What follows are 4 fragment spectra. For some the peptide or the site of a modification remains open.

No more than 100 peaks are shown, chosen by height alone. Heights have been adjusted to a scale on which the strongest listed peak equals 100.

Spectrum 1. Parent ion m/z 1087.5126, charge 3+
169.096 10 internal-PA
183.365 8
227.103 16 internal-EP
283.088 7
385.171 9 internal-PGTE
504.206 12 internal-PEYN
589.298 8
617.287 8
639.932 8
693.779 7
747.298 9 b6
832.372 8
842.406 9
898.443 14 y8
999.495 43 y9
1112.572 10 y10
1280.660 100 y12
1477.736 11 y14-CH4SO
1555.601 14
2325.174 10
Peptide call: NEPEYNISQPGTEIFNM[+15.9949]PAITGTGLMTYR
Reliability: about even
Alternative assignments: none found

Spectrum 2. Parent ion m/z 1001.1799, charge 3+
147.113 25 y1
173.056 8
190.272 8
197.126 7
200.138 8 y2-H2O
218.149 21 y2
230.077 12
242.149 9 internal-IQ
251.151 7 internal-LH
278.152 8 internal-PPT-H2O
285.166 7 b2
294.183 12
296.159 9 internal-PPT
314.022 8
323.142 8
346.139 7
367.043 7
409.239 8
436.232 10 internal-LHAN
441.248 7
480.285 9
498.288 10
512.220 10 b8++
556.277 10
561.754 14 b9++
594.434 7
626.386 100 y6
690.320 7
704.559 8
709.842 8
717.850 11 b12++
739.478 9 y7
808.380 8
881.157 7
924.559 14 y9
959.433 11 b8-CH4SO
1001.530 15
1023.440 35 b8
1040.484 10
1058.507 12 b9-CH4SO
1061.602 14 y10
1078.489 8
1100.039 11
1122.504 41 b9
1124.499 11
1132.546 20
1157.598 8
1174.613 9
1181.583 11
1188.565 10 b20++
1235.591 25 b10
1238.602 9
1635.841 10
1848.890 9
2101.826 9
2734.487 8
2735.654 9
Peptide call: QRPMFM[+15.9949]SEVIQAYETLHANLPPTLAK
Reliability: about even
Alternative assignments: QRPM[+15.9949]FMSEVIQAYETLHANLPPTLAK (about even)
Source protein: Symplekin (SYMPK, Q92797)
Location: 266-291

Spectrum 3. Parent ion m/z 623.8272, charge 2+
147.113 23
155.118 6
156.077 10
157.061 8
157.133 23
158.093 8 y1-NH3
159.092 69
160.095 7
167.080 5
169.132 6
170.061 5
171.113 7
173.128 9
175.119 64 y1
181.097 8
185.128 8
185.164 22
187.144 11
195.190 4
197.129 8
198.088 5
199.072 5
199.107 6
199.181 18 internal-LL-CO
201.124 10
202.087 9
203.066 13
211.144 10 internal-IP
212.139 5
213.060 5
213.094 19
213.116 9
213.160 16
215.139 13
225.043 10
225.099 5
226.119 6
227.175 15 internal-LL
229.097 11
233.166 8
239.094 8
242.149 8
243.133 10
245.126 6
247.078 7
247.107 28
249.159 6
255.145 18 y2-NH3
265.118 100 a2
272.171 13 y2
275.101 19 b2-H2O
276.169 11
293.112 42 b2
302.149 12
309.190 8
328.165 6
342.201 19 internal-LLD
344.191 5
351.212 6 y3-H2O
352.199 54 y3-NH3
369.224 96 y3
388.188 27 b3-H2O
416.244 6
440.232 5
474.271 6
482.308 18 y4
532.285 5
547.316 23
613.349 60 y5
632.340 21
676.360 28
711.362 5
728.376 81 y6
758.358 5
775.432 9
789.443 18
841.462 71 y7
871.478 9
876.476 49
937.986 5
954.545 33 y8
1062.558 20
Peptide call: EYLLDMIPPR
Reliability: almost certain
Alternative assignments: none found
Modifications: none

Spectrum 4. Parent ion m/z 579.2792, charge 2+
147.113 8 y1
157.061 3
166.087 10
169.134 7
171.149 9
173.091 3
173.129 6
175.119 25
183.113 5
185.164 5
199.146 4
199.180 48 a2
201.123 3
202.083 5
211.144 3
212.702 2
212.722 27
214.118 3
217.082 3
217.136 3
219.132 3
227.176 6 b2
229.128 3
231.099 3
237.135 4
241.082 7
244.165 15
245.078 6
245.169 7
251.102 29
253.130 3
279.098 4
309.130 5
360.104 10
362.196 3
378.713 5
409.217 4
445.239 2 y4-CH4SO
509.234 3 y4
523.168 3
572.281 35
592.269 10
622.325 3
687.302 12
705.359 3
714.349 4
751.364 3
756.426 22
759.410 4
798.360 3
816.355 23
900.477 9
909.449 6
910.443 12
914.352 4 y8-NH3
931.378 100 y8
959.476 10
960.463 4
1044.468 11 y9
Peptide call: ILGSDYNTM[+15.9949]K
Reliability: highly likely
Alternative assignments: none found
Modifications: oxidation on M9
Source protein: Outer dynein arm-docking complex subunit 2 (ODAD2, Q5T2S8)
Location: 136-145

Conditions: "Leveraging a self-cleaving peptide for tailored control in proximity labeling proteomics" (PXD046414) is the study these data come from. Sample organism: Homo sapiens. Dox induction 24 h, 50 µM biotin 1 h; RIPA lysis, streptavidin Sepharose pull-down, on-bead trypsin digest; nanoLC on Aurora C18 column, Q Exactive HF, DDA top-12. The enzyme used for digestion was trypsin. Instrument used: Q Exactive HF. Processing: isotope clusters collapsed and converted to charge 1; other peaks left as measured.